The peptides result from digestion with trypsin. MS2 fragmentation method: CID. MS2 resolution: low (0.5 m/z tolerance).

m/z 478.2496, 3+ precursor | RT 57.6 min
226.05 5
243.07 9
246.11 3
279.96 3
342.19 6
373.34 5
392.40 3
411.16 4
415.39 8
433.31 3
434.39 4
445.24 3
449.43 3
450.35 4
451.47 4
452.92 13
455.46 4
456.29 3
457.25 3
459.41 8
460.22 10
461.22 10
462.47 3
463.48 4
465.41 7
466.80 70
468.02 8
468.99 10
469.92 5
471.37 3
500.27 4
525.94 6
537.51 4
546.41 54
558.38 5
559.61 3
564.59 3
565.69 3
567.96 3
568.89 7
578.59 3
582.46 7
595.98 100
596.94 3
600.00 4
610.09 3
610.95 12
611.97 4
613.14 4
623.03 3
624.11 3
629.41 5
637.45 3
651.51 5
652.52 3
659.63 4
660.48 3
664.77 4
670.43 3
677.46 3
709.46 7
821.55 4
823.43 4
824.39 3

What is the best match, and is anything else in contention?
NQVFDTVAFHVR - secure, 99%

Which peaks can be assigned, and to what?
y10^2+	595.98
y9^2+	546.41
b2	243.07
y7^2+	415.39
b3	342.19
y5	629.41
y4	558.38
b2-NH3	226.05
y3	411.16

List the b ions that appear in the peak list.
b2 and b3.